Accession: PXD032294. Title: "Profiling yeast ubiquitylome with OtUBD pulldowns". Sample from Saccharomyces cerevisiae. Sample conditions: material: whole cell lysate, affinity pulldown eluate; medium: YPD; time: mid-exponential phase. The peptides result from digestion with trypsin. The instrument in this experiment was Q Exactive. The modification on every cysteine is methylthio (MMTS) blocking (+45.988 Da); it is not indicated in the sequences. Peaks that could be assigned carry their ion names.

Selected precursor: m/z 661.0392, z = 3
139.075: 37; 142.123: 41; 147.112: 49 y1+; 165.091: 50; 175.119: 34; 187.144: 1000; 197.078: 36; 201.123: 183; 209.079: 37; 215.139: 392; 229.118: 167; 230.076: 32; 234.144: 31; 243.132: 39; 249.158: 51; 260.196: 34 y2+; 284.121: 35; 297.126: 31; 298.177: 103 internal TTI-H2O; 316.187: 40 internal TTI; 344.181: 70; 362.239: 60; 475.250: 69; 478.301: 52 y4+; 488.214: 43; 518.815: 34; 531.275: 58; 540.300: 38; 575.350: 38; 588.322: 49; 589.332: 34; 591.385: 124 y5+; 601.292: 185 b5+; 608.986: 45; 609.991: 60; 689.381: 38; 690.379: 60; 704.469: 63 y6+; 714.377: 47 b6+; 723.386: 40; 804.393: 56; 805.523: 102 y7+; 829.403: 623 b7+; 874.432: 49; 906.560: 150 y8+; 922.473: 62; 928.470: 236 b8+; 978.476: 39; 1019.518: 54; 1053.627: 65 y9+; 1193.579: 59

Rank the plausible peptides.
REDSILDVFTTILAFIK (prob. 0.99)

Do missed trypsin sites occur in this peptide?
Missed after R1; count 1.

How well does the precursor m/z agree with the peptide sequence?
With a calculated m/z of 661.0383, the error comes to +1.3 ppm.

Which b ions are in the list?
b5, b6, b7 and b8.

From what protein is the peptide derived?
Transposon Ty1-DR6 Gag-Pol polyprotein (TY1B-DR6, P0C2I3), residues 707 to 723 (shared; other genes: 32).